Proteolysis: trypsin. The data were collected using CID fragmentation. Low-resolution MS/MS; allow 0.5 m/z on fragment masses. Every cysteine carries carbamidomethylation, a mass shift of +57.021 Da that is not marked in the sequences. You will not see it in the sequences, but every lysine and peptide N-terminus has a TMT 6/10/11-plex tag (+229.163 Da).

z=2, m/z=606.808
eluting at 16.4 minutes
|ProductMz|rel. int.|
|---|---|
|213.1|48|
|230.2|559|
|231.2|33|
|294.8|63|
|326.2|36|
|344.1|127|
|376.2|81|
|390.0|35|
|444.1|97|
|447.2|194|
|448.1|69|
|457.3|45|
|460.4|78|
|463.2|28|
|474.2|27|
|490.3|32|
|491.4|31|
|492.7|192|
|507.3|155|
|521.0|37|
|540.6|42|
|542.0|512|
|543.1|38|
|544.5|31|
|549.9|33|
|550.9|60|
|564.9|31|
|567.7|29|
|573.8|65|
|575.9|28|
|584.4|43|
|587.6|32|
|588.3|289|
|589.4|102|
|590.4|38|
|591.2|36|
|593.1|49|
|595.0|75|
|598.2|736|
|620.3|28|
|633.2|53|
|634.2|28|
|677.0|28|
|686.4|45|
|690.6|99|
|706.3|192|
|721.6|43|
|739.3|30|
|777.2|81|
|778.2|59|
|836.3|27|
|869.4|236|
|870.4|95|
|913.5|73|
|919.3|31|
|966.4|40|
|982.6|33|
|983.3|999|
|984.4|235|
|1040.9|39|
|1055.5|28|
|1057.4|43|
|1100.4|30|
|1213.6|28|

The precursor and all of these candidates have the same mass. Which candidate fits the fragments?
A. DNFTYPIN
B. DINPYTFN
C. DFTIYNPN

C

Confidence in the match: 99%
Annotation: 230.2 (y2), 344.1 (y3), 507.3 (y4), 620.3 (y5), 706.3 (b4), 869.4 (b5), 983.3 (b6), 213.1 (y2-NH3), 326.2 (y3-H2O), 490.3 (y4-NH3), 474.2 (b2-H2O), 966.4 (b6-NH3), 598.2 (precursor-H2O^2), 870.4 (b5 M+1), 984.4 (b6 M+1)